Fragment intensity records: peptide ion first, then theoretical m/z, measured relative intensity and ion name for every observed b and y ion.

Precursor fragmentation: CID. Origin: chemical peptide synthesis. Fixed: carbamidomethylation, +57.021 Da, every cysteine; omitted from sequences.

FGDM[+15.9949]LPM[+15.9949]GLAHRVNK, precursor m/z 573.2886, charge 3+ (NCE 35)
peak_mz 205.097; h 7; ann b2
peak_mz 258.666; h 1; ann y4++
peak_mz 261.156; h 4; ann y2
peak_mz 320.124; h 14; ann b3
peak_mz 327.196; h 3; ann y5++
peak_mz 360.224; h 2; ann y3
peak_mz 362.714; h 4; ann y6++
peak_mz 419.256; h 1; ann y7++
peak_mz 447.767; h 6; ann y8++
peak_mz 467.159; h 13; ann b4
peak_mz 516.325; h 22; ann y4
peak_mz 521.285; h 6; ann y9++
peak_mz 569.811; h 1; ann y10++
peak_mz 580.244; h 6; ann b5
peak_mz 601.770; h 2; ann b11++
peak_mz 626.353; h 40; ann y11++
peak_mz 653.384; h 12; ann y5
peak_mz 677.296; h 3; ann b6
peak_mz 679.821; h 5; ann b12++
peak_mz 699.871; h 22; ann y12++
peak_mz 724.421; h 10; ann y6
peak_mz 729.355; h 7; ann b13++
peak_mz 757.384; h 58; ann y13++
peak_mz 785.895; h 100; ann y14++
peak_mz 786.377; h 100; ann b14++
peak_mz 824.332; h 2; ann b7
peak_mz 837.505; h 2; ann y7
peak_mz 881.353; h 5; ann b8
peak_mz 894.527; h 5; ann y8
peak_mz 994.437; h 1; ann b9
peak_mz 1041.562; h 1; ann y9
peak_mz 1065.474; h 1; ann b10
peak_mz 1138.615; h 1; ann y10
peak_mz 1202.533; h 1; ann b11

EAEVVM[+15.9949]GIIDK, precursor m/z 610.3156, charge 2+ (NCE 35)
peak_mz 201.087; h 2; ann b2
peak_mz 262.140; h 21; ann y2
peak_mz 273.168; h 1; ann y5++
peak_mz 330.130; h 8; ann b3
peak_mz 375.224; h 40; ann y3
peak_mz 396.220; h 3; ann y7++
peak_mz 429.198; h 8; ann b4
peak_mz 445.754; h 5; ann y8++
peak_mz 488.308; h 4; ann y4
peak_mz 510.276; h 48; ann y9++
peak_mz 528.266; h 8; ann b5
peak_mz 545.329; h 57; ann y5
peak_mz 675.302; h 8; ann b6
peak_mz 692.365; h 75; ann y6
peak_mz 732.323; h 1; ann b7
peak_mz 791.433; h 100; ann y7
peak_mz 845.407; h 13; ann b8
peak_mz 890.502; h 25; ann y8
peak_mz 958.491; h 10; ann b9
peak_mz 1019.544; h 11; ann y9
peak_mz 1073.518; h 4; ann b10
peak_mz 1090.581; h 1; ann y10

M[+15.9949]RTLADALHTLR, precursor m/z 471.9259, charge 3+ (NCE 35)
peak_mz 175.119; h 7; ann y1
peak_mz 195.129; h 1; ann y3++
peak_mz 203.099; h 1; ann b3++
peak_mz 259.641; h 1; ann b4++
peak_mz 263.658; h 72; ann y4++
peak_mz 288.203; h 10; ann y2
peak_mz 295.160; h 2; ann b5++
peak_mz 304.144; h 1; ann b2
peak_mz 320.200; h 17; ann y5++
peak_mz 352.673; h 10; ann b6++
peak_mz 355.719; h 86; ann y6++
peak_mz 388.192; h 21; ann b7++
peak_mz 389.251; h 68; ann y3
peak_mz 405.191; h 1; ann b3
peak_mz 413.233; h 9; ann y7++
peak_mz 444.734; h 83; ann b8++
peak_mz 448.751; h 4; ann y8++
peak_mz 505.293; h 1; ann y9++
peak_mz 513.263; h 29; ann b9++
peak_mz 518.276; h 8; ann b4
peak_mz 526.310; h 100; ann y4
peak_mz 555.817; h 2; ann y10++
peak_mz 563.787; h 10; ann b10++
peak_mz 589.313; h 8; ann b5
peak_mz 620.329; h 3; ann b11++
peak_mz 633.867; h 1; ann y11++
peak_mz 704.340; h 67; ann b6
peak_mz 710.431; h 3; ann y6
peak_mz 775.377; h 48; ann b7
peak_mz 825.458; h 6; ann y7
peak_mz 888.461; h 36; ann b8
peak_mz 896.495; h 1; ann y8
peak_mz 1009.579; h 1; ann y9

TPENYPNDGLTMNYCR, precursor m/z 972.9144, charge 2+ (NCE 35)
peak_mz 328.150; h 2; ann b3
peak_mz 335.150; h 2; ann y2
peak_mz 442.193; h 4; ann b4
peak_mz 498.213; h 6; ann y3
peak_mz 507.728; h 1; ann y8++
peak_mz 565.242; h 1; ann y9++
peak_mz 605.257; h 16; ann b5
peak_mz 612.256; h 10; ann y4
peak_mz 622.263; h 1; ann y10++
peak_mz 670.790; h 9; ann y11++
peak_mz 702.309; h 1; ann b6
peak_mz 743.296; h 11; ann y5
peak_mz 752.321; h 5; ann y12++
peak_mz 809.343; h 4; ann y13++
peak_mz 816.352; h 2; ann b7
peak_mz 844.344; h 21; ann y6
peak_mz 873.864; h 2; ann y14++
peak_mz 922.391; h 8; ann y15++
peak_mz 931.379; h 19; ann b8
peak_mz 957.428; h 3; ann y7
peak_mz 988.401; h 1; ann b9
peak_mz 1014.450; h 35; ann y8
peak_mz 1101.485; h 3; ann b10
peak_mz 1129.476; h 7; ann y9
peak_mz 1202.532; h 2; ann b11
peak_mz 1243.519; h 6; ann y10
peak_mz 1333.573; h 2; ann b12
peak_mz 1340.572; h 100; ann y11
peak_mz 1447.616; h 2; ann b13
peak_mz 1503.635; h 10; ann y12
peak_mz 1610.679; h 1; ann b14
peak_mz 1617.678; h 5; ann y13
peak_mz 1746.721; h 2; ann y14
peak_mz 1770.710; h 1; ann b15

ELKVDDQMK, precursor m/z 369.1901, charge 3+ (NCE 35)
peak_mz 139.580; h 1; ann y2++
peak_mz 147.113; h 40; ann y1
peak_mz 186.118; h 1; ann b3++
peak_mz 203.610; h 11; ann y3++
peak_mz 243.134; h 3; ann b2
peak_mz 261.123; h 41; ann y4++
peak_mz 278.153; h 64; ann y2
peak_mz 293.166; h 1; ann b5++
peak_mz 318.637; h 72; ann y5++
peak_mz 368.171; h 1; ann y6++
peak_mz 371.229; h 1; ann b3
peak_mz 406.212; h 100; ann y3
peak_mz 414.709; h 4; ann b7++
peak_mz 432.218; h 35; ann y7++
peak_mz 470.297; h 2; ann b4
peak_mz 480.229; h 4; ann b8++
peak_mz 488.760; h 8; ann y8++
peak_mz 521.239; h 77; ann y4
peak_mz 585.324; h 1; ann b5
peak_mz 636.266; h 32; ann y5
peak_mz 700.351; h 5; ann b6
peak_mz 735.334; h 1; ann y6
peak_mz 828.410; h 1; ann b7
peak_mz 863.429; h 1; ann y7

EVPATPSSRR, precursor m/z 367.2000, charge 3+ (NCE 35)
peak_mz 166.114; h 1; ann y2++
peak_mz 175.119; h 1; ann y1
peak_mz 229.118; h 8; ann b2
peak_mz 253.146; h 1; ann y4++
peak_mz 301.672; h 17; ann y5++
peak_mz 326.171; h 1; ann b3
peak_mz 331.220; h 2; ann y2
peak_mz 352.196; h 13; ann y6++
peak_mz 387.714; h 11; ann y7++
peak_mz 436.241; h 100; ann y8++
peak_mz 463.241; h 2; ann b9++
peak_mz 485.775; h 2; ann y9++
peak_mz 498.256; h 3; ann b5
peak_mz 505.284; h 1; ann y4
peak_mz 595.309; h 1; ann b6
peak_mz 602.337; h 1; ann y5
peak_mz 682.341; h 1; ann b7
peak_mz 703.385; h 1; ann y6
peak_mz 769.373; h 1; ann b8